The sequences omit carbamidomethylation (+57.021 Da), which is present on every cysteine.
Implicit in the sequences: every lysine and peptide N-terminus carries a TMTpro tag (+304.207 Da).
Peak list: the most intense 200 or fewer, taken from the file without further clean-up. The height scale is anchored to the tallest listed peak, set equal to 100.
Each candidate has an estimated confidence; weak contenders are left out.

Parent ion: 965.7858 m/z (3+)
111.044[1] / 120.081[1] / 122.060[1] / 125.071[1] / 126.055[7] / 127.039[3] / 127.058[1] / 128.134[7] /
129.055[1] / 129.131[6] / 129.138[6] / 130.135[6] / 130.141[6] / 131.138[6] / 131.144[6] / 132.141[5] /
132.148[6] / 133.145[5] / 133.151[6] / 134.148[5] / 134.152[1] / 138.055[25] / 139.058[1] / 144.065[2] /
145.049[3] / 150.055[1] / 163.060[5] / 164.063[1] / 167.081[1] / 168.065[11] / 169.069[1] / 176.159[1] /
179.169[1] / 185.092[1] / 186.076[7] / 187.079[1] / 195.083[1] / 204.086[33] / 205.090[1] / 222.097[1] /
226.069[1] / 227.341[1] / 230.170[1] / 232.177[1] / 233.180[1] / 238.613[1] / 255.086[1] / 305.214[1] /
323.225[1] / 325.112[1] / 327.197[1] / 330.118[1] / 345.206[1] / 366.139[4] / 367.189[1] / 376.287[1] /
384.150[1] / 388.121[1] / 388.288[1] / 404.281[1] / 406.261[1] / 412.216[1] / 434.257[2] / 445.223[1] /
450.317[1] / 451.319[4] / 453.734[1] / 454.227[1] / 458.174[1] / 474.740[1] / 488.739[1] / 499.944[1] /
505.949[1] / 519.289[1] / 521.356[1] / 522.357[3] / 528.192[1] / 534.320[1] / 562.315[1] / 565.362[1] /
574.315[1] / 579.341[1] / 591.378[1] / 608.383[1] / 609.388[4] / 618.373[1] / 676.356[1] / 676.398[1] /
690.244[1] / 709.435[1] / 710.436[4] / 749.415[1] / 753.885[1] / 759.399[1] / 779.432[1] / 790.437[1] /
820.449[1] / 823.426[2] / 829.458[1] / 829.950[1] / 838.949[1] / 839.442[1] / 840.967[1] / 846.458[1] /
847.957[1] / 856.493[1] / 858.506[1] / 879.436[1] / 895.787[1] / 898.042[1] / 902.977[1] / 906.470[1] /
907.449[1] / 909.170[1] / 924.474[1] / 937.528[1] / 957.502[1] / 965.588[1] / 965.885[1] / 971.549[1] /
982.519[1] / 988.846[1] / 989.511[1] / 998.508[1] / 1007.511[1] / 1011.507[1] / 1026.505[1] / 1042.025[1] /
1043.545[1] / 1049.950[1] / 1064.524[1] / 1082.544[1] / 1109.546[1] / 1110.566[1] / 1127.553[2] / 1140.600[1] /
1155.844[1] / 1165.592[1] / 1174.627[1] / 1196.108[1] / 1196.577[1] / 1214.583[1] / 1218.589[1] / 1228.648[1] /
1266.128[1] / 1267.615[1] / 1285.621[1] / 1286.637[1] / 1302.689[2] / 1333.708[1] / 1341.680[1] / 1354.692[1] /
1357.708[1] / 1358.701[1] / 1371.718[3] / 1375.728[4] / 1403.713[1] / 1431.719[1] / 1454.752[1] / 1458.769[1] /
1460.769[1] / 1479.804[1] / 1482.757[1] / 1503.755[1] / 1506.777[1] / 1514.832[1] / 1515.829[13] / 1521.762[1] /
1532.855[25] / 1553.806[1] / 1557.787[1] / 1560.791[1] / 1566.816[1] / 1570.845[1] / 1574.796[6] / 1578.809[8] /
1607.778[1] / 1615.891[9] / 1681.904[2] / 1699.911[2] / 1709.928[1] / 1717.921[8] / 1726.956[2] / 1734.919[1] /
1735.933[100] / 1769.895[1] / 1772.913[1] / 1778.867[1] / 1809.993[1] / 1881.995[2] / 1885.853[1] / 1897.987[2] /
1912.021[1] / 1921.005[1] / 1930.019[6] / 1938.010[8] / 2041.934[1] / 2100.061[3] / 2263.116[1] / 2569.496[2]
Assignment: EQN[Glycan:HexNAc2Hex5Fuc1]FTSAK
Confidence in the match: high, 90%
Close rivals: none in contention
Molecular formula: C107[13C]14H197N15[15N]4O60
Calculated mass: 2894.3299 Da
Mass error: +1.9 ppm
Matched intensity: 67%
Cleavages seen: 6 of 7
Protein's organism: Rattus norvegicus
Observed mass: 2894.336 Da
Stretches of unproven order: N3-F4
Explained peaks:
128.13 → reporter
129.13 → reporter
129.14 → reporter
130.14 → reporter
130.14 → reporter
131.14 → reporter
131.14 → reporter
132.14 → reporter
132.15 → reporter
133.15 → reporter
133.15 → reporter
134.15 → reporter
134.15 → reporter
138.06 → oxonium HexNAc fragment
139.06 → oxonium HexNAc fragment M+1
144.07 → oxonium HexNAc fragment
168.07 → oxonium HexNAc-2H2O
169.07 → oxonium HexNAc-2H2O M+1
186.08 → oxonium HexNAc-H2O
187.08 → oxonium HexNAc-H2O M+1
204.09 → oxonium HexNAc
205.09 → oxonium HexNAc M+1
305.21 → cleaved tag
366.14 → oxonium HexHexNAc
434.26 → b1+
451.32 → y1+
522.36 → y2+
562.32 → b2+
591.38 → y3-H2O+
609.39 → y3+
710.44 → y4+
823.43 → b4+
1532.86 → Y0+
1735.93 → Y1+
1882.00 → Y1+Fuc+

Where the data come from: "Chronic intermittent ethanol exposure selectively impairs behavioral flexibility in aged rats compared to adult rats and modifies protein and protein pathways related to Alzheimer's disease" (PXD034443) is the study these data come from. This sample is of Rattus norvegicus origin. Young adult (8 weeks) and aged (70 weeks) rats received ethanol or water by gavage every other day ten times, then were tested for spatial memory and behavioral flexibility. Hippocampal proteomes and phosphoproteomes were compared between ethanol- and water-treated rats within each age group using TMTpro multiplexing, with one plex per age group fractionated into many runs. Experimental condition: material: hippocampus; time: aged (70 weeks old at start); tmt mix: ethanol gavage and water gavage rats; fraction: 21. The digesting enzyme was trypsin. Data were collected on Q Exactive HF.